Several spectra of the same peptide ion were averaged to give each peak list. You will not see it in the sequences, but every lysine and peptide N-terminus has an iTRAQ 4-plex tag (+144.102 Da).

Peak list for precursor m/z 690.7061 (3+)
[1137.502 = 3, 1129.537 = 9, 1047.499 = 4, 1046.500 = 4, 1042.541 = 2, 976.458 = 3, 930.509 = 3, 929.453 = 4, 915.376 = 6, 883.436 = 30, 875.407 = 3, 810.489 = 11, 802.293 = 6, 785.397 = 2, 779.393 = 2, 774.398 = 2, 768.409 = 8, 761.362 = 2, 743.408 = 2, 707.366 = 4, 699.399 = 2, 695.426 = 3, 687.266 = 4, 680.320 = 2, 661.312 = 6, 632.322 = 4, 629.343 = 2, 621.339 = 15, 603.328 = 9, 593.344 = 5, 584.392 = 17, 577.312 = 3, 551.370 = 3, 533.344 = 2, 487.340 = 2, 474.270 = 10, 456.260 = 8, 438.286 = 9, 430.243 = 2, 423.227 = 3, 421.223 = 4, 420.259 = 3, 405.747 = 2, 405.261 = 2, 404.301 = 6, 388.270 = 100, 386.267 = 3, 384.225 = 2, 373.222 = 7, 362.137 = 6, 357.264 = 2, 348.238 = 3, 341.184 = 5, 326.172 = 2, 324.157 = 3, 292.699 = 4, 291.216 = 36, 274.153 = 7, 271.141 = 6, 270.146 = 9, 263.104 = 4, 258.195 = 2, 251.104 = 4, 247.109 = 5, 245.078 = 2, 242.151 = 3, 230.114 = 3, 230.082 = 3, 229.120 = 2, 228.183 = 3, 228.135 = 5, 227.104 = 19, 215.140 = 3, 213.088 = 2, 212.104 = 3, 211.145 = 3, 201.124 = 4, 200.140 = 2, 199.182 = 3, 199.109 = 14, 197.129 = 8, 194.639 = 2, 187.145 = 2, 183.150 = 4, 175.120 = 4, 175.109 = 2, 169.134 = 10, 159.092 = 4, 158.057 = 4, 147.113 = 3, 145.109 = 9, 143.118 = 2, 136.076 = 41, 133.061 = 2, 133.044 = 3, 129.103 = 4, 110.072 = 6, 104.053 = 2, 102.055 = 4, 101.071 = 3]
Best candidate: EVTFFDYTLPEPVPK - 99%
Mods: only the fixed ones; Explained intensity: 66%; Backbone bonds with an ion: 12 of 14; Order not fixed by the main ion series: T8-L9, P10-E11
Peak identities: y2 388.270; imm Y 136.076; y1 291.216; b6 883.436; int(PE) 227.104; y4 584.392; b4 621.339; int(PE-CO) 199.109; y6 810.489; b3 474.270; int(PV-CO) 169.134; cleaved tag 145.109; b8-H2O 1129.537; b4-H2O 603.328; b3-H2O 456.260; int(PV) 197.129; b5 768.409; b2 373.222; b1 274.153; a4 593.344; int(VT) 201.124; b7+i 1047.499; int(FD) 263.104; imm E 102.055; b7 1046.500; y4²⁺ 292.699; int(LP-CO) 183.150; int(PEP) 324.157; int(TL) 215.140; y5-H2O 695.426; int(LP) 211.145; int(PEPV) 423.227; y6²⁺ 405.747; int(TL-CO) 187.145; int(EPV) 326.172; y3 487.340; y2²⁺ 194.639

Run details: Species of origin: Plasmodium falciparum. Which fragmentation method? HCD.